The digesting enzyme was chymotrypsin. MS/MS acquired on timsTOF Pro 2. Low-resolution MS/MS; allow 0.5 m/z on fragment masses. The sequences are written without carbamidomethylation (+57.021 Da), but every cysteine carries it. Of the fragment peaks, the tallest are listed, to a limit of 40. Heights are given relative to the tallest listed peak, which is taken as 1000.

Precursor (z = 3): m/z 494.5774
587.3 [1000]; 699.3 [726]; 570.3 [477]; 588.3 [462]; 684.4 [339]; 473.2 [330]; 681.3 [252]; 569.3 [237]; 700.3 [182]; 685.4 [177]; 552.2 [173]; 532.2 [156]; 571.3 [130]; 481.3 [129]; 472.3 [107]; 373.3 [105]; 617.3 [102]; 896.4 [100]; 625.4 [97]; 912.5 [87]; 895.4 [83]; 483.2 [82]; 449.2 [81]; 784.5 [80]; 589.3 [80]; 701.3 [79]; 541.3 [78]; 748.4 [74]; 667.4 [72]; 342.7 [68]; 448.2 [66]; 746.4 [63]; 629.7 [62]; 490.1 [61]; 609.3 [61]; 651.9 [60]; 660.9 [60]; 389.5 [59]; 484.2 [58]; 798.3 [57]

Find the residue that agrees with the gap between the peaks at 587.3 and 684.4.
The gap amounts to 97.1; the matching residue is proline (P) at residue mass 97.1.

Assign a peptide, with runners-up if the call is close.
KMIVDPVEPHGEM
Certainty: fairly high

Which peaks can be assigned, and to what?
342.7: b(6) 2+, 373.3: b(3), 472.3: b(4), 473.2: y(4), 552.2: y(5)-H2O, 569.3: b(5)-H2O, 570.3: y(5), 571.3: y(5) M+1, 587.3: b(5), 588.3: b(5) M+1, 681.3: y(6)-H2O, 684.4: b(6), 685.4: b(6) M+1, 699.3: y(6), 700.3: y(6) M+1, 798.3: y(7), 895.4: y(8), 912.5: b(8)

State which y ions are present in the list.
y4, y5, y6, y7 and y8.